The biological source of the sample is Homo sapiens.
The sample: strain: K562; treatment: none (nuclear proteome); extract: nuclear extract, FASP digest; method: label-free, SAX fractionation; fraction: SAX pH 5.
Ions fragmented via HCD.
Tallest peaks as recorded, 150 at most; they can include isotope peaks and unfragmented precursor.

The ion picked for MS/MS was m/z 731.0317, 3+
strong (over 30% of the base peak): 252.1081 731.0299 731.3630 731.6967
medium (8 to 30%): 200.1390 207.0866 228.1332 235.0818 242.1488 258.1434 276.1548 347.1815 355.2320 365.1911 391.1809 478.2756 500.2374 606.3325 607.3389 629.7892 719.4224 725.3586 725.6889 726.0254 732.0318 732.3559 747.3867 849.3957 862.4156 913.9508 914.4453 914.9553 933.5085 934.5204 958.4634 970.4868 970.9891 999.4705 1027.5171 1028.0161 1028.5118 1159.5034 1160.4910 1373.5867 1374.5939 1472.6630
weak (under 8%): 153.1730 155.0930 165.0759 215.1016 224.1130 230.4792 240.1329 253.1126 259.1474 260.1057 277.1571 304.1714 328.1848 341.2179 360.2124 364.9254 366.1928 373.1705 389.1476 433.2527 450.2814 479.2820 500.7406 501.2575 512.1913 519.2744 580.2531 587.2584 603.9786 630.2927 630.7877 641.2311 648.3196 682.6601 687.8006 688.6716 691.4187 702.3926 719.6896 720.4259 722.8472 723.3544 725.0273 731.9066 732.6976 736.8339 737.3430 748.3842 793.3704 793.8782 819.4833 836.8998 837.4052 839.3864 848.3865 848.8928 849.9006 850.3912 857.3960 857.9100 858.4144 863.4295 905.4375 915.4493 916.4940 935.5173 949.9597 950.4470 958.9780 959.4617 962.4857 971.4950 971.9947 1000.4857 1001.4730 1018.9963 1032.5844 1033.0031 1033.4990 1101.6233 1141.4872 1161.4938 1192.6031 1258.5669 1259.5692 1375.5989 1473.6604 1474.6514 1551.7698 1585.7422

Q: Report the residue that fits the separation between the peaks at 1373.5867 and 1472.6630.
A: A residue mass of 99.0684, that of valine (V), matches the observed gap of 99.0763.

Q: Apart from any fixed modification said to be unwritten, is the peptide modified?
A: Yes, this peptide has carbamidomethylation on C10.

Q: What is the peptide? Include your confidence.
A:
  HNILQIVDVC[Carbamidomethyl]HDVEKDEK 99%

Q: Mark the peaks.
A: 731.36 precursor+++ 13C, 731.03 precursor+++, 731.70 precursor+++ 13C2, 252.11 b2, 732.03 precursor+++ 13C3, 276.15 y2, 365.19 b3, 606.33 b5, 258.14 y2-H2O, 914.45 y15++ 13C, 1028.02 y17++ 13C, 719.42 b6, 347.18 b3-H2O, 933.51 b8, 725.36 precursor-NH3+++, 725.69 precursor-NH3+++ 13C, 1373.59 y11, 629.79 y10++, 862.42 y7, 478.28 b4, 913.95 y15++, 1159.50 y9, 747.39 y6, 391.18 y3, 958.46 b16++, 999.47 y8, 1027.52 y17++, 1472.66 y12, 500.24 y8++, 970.49 y16++, 1028.51 y17++ 13C2, 726.03 precursor-NH3+++ 13C2, 607.34 b5 13C, 235.08 b2-NH3, 200.14 int(NI-CO), 355.23 int(ILQ), 970.99 y16++ 13C, 242.15 int(LQ), 1374.59 y11 13C, 228.13 int(NI), 725.03 precursor-H2O+++, 971.99 y16++ 13C3, 519.27 y4, 1258.57 y10, 971.50 y16++ 13C2, 1375.60 y11 13C2, 736.83 y12++, 1032.58 b9, 500.74 y8++ 13C, 366.19 b3 13C, 848.89 y14-NH3++, 1473.66 y12 13C, 259.15 y2-H2O 13C, 722.85 b12++, 580.25 y9++, 341.22 int(NIL), 1259.57 y10 13C, 857.40 y14++, 1585.74 y13, 836.90 b14++, 648.32 y5, 253.11 b2 13C, 949.96 b16-NH3++, 450.28 a4, 512.19 int(DVC[Carbamidomethyl]H), 837.41 b14++ 13C, 1474.65 y12 13C2, 373.17 y3-H2O, 260.11 int(VC[Carbamidomethyl]), 277.16 y2 13C, 224.11 a2, 720.43 b6 13C, 702.39 b6-NH3, 1192.60 b10, 905.44 y15-NH3++, 1019.00 y17-NH3++, 479.28 b4 13C, 748.38 y6 13C, 916.49 b8-NH3, 691.42 a6, 1141.49 y9-H2O, 501.26 y4-H2O, 360.21 b6++, 793.37 y13++, 630.29 y10++ 13C, 215.10 int(VD), 328.18 int(IVD)

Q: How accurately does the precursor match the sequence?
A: By calculation the m/z is 731.0319, which means an error of -0.3 ppm.